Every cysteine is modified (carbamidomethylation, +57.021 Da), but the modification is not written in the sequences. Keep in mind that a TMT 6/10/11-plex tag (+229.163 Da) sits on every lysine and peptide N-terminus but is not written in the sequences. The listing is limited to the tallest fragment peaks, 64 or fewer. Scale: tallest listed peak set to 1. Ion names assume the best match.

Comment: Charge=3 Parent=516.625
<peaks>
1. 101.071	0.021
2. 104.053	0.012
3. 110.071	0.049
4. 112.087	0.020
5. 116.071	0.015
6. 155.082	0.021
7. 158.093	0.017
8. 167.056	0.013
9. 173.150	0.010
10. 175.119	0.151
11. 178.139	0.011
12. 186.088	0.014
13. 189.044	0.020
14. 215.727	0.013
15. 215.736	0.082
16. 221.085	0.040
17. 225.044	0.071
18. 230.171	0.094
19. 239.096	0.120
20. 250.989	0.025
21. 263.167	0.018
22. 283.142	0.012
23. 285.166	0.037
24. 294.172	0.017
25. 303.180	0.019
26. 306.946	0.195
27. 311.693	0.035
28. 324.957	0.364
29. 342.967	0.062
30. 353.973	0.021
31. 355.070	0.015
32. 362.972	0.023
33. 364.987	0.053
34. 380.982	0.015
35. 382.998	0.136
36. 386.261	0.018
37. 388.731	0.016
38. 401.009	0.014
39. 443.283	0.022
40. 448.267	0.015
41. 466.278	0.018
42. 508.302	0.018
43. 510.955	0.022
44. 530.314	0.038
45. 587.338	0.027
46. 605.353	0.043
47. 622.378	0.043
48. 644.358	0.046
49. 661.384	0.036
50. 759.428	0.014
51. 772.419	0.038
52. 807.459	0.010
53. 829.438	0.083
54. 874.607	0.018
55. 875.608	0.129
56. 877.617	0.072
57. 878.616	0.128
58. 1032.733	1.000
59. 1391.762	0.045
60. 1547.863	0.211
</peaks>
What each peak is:
- imm. Q, 101.071
- imm. R-17, 112.087
- y1-17, 158.093
- y1, 175.119
- tag ion, 230.171
- y4(2+), 263.167
- y5-17(2+), 303.180
- y5(2+), 311.693
- b2, 386.261
- y7(2+), 388.731
- b3, 443.283
- y4-17, 508.302
- precursor-17(3+), 510.955
- b4, 530.314
- b5, 587.338
- y5-17, 605.353
- y5, 622.378
- b6, 644.358
- y7-17, 759.428
- b7, 772.419
- b8, 829.438
- precursor, 1547.863
Rank 1: GVGSGGQGPPPPRR [secure]
Molecular formula: C63[13C]4H111N22[15N]O19
Calculated mass: 1546.8531 Da
Explained intensity: 26%
Cleavages seen: 10 of 13
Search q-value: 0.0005
Protein match: Protein PRRC2A (PRRC2A, P48634)
Species: Homo sapiens
Neutral mass: 1546.853 Da
Residues whose order the peaks leave open: G1-V2, P11-R13

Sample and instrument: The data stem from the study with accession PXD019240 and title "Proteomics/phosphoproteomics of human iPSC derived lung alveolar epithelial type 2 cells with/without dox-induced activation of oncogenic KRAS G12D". organism=Homo sapiens. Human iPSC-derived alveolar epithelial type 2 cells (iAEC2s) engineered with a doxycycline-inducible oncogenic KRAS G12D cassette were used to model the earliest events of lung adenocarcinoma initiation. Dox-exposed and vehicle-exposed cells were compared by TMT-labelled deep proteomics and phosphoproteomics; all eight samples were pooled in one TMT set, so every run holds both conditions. Sample details: strain: iPSC line with NKX2-1 GFP and SFTPC tdTomato reporters; material: iPSC-derived alveolar epithelial type 2 cells; genotype: doxycycline-inducible KRAS G12D in AAVS1; extract: whole proteome; tmt mix: doxycycline vs vehicle. The protein sample was treated with trypsin for digestion. Instrument | Q Exactive HF-X. Peaks come from MaxQuant's processed lists, in which most multiply charged fragments are given as 1+.